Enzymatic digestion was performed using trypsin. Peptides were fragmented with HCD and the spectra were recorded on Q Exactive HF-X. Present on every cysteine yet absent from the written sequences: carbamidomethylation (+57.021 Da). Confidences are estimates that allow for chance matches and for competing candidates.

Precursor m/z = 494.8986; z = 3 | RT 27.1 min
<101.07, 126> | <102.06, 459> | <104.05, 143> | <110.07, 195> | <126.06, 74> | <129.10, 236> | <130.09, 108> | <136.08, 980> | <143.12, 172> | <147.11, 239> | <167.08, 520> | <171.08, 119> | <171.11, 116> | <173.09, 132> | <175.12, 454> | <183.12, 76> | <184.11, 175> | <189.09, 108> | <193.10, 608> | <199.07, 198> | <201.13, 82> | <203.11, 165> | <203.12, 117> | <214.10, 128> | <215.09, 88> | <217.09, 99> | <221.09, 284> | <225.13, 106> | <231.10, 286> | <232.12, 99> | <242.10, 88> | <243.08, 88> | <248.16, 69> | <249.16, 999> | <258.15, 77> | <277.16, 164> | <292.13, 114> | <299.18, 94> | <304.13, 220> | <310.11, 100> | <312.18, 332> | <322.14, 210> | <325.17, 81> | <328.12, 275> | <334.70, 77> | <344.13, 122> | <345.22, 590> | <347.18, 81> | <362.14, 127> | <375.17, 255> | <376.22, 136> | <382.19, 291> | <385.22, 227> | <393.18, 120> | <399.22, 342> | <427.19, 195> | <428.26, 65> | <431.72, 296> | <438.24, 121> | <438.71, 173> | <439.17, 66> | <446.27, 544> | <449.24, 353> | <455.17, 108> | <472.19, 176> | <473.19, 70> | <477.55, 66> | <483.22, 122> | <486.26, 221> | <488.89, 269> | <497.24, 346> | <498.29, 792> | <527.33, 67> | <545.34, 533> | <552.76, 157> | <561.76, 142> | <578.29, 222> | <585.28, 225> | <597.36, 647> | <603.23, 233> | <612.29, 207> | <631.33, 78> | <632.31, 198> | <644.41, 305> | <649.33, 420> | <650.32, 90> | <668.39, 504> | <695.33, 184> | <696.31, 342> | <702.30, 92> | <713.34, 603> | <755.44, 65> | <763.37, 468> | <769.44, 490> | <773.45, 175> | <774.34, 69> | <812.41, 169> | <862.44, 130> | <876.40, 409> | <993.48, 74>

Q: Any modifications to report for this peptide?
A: No modification to report.

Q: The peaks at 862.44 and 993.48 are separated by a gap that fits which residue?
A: The two peaks differ by 131.04; this matches methionine (M), residue mass 131.04.

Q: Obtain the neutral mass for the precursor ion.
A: From (m/z − 1.00728) × 3 we get 1481.674 Da.

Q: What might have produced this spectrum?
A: QMTEMVNAEHHR
Est. probability: 99%

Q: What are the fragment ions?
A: 101.07 -> a1 | 102.06 -> imm E | 104.05 -> imm M | 110.07 -> imm H | 175.12 -> y1 | 225.13 -> y3 2+ | 232.12 -> a2 | 242.10 -> b2-H2O | 243.08 -> b2-NH3 | 312.18 -> y2 | 325.17 -> y5 2+ | 344.13 -> b3-NH3 | 362.14 -> internal MTE | 382.19 -> y6 2+ | 431.72 -> y7 2+ | 449.24 -> y3 | 472.19 -> b4-H2O | 488.89 -> precursor-H2O 3+ | 497.24 -> y8 2+ | 552.76 -> y9-H2O 2+ | 561.76 -> y9 2+ | 578.29 -> y4 | 603.23 -> b5-H2O | 612.29 -> y10 2+ | 649.33 -> y5 | 702.30 -> b6-H2O | 763.37 -> y6 | 862.44 -> y7 | 993.48 -> y8
Further peaks fit a co-eluting peptide: LYQM(ox)YQK/2 at m/z 495.25, with 147.11 -> y1 | 277.16 -> b2 | 438.24 -> y3 | 585.28 -> y4 | 713.34 -> y5 | 876.40 -> y6